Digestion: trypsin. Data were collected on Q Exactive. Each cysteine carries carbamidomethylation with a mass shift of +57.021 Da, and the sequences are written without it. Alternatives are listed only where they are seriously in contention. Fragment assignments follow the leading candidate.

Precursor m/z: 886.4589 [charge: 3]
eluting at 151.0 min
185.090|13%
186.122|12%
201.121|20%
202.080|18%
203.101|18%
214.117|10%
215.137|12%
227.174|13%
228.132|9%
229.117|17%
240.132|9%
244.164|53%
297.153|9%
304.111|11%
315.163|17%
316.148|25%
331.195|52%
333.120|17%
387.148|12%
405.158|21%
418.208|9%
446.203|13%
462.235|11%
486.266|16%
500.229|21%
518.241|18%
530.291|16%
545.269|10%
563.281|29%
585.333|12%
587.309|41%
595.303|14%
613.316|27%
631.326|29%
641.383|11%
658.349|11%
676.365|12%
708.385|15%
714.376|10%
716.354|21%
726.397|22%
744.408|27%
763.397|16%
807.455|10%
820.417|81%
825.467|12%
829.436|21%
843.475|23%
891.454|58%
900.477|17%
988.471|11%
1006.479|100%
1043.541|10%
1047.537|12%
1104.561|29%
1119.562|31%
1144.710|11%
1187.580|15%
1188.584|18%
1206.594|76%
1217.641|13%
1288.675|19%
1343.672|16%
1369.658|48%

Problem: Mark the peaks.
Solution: y2 +PK 244.164, y3 +S 331.195, y4 +M 462.235, y5 +T 563.281, y6 +L 676.365, y7 +S 763.397, y8 +G 820.417, y9 +A 891.454, y10 +D 1006.479, y11 +L 1119.562, y12 +S 1206.594, y13 +Y 1369.658, b2 +TT 203.101, b4 +SD 405.158, b5 +L 518.241, b6 +L 631.326, b7 +L 744.408, b8 +V 843.475, b12 1288.675, y5-H2O 545.269, y6-H2O 658.349, y10-H2O 988.471, y12-H2O 1188.584, b2-H2O 185.090, b4-H2O 387.148, b5-H2O 500.229, b6-H2O 613.316, b7-H2O 726.397, b8-H2O 825.467, b10-H2O 1043.541, SL internal 201.121, SN internal 202.080, LT internal 215.137, LL internal 227.174, NL internal 228.132, DL internal 229.117, SNL-H2O internal 297.153, TSD internal 304.111, SNL internal 315.163, SDL internal 316.148, MSN internal 333.120, MSNL internal 446.203

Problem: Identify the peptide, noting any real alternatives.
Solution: TTSDLLLVMSNLYSLDAGSLTMSPK (good, 90%)

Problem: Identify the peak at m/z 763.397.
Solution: That's y7 at m/z 763.397, in other words the last 7 residues (SLTMSPK), charge 1+.

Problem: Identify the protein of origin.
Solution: UTP--glucose-1-phosphate uridylyltransferase (UGP2, A0A671TYX6), residues 411 to 435.

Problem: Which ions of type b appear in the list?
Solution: b2, b4, b5, b6, b7, b8 and b12.